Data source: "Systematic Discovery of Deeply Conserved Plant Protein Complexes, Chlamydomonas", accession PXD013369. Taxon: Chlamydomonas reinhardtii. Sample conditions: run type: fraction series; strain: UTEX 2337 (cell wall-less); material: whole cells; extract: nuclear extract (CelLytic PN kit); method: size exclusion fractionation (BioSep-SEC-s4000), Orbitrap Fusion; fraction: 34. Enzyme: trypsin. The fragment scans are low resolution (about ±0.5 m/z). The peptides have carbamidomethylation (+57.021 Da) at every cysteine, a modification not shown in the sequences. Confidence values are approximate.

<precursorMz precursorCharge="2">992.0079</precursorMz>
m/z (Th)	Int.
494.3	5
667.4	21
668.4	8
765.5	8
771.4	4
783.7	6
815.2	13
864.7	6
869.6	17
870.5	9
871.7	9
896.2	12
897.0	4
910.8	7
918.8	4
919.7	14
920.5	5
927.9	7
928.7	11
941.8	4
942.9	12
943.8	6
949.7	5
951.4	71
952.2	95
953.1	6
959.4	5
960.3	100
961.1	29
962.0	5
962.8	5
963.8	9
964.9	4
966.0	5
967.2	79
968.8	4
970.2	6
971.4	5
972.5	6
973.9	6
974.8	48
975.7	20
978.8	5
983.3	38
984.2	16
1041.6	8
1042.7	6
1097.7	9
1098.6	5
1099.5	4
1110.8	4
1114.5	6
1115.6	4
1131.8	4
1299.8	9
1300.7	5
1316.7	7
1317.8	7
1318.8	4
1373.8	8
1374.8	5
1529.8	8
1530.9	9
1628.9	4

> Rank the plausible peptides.
QLIVGVNKM[+15.9949]DSDTAGYKK
Reliability: near certain
Also possible: none

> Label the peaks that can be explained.
494.3 b5-NH3
667.4 y6
668.4 y6 13C
815.2 y15^2
869.6 y8
870.5 y8 13C
983.3 p-H2O^2
1097.7 b10-NH3
1098.6 b10-NH3 13C
1299.8 b12-NH3
1300.7 b12-NH3 13C
1316.7 b12
1317.8 b12 13C
1373.8 y12
1374.8 y12 13C
1529.8 y14
1530.9 y14 13C
1628.9 y15

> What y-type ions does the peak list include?
y6, y8, y12, y14 and y15.

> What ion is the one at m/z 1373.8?
Peak m/z 1373.8 -> y12: the last 12 residues (NKMDSDTAGYKK), charge 1+.

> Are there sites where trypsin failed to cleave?
Missed sites: 2, after K8 and K17.

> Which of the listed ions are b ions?
b12.